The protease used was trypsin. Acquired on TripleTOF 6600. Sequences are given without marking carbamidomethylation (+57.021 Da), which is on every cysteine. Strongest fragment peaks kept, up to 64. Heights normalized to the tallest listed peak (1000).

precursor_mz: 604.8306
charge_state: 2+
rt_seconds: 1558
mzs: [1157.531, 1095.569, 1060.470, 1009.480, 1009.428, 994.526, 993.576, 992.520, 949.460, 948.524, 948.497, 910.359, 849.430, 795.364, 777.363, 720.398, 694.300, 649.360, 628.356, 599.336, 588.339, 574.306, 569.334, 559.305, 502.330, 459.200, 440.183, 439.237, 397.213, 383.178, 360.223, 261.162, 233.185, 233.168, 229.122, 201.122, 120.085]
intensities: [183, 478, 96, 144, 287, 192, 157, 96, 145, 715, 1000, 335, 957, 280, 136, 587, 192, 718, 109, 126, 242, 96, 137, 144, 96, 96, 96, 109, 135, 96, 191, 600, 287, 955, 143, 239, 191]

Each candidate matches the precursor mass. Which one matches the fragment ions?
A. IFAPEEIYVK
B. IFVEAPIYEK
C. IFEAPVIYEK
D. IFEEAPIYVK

B, peptide IFVEAPIYEK. Count of matched b and y ions: 4 for A, 7 for B, 3 for C and 3 for D.

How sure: very strong
Ion assignments: {"201.12": "int VE-CO", "229.12": "int VE", "233.17": "a(2)+", "261.16": "b(2)+", "360.22": "b(3)+", "397.21": "int VEAP", "649.36": "y(5)+", "720.40": "y(6)+", "849.43": "y(7)+", "948.50": "y(8)+", "1095.57": "y(9)+"}